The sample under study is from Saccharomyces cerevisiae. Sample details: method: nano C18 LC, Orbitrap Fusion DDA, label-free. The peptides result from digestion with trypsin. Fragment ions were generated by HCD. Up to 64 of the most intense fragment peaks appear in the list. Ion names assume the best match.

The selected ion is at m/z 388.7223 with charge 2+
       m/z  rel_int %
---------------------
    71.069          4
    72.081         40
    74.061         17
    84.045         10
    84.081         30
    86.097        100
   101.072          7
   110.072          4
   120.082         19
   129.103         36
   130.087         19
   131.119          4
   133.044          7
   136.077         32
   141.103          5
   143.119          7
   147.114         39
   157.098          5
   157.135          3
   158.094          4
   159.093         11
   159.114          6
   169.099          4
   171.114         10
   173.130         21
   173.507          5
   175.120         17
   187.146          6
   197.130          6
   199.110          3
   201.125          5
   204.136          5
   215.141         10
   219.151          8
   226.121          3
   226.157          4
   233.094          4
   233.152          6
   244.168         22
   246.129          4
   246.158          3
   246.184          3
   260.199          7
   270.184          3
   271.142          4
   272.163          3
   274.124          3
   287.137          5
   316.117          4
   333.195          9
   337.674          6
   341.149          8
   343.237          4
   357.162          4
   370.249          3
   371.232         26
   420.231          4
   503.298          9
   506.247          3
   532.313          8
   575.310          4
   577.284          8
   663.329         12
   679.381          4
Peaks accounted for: {"immonium V": 72.081, "y1+": 147.114, "y1-H2O+": 129.103, "immonium Y": 136.077, "immonium K-NH3": 84.081, "y2+": 244.168, "y1-NH3+": 130.087, "y3+": 343.237, "int NGV": 271.142, "y2-H2O+": 226.157}
Rank 1: YNGVVPK, 0.85; alternatively something else, 0.15
Modifications: none
Molecular formula: C36H57N9O10
Calculated mass: 775.4228 Da
Species: Saccharomyces cerevisiae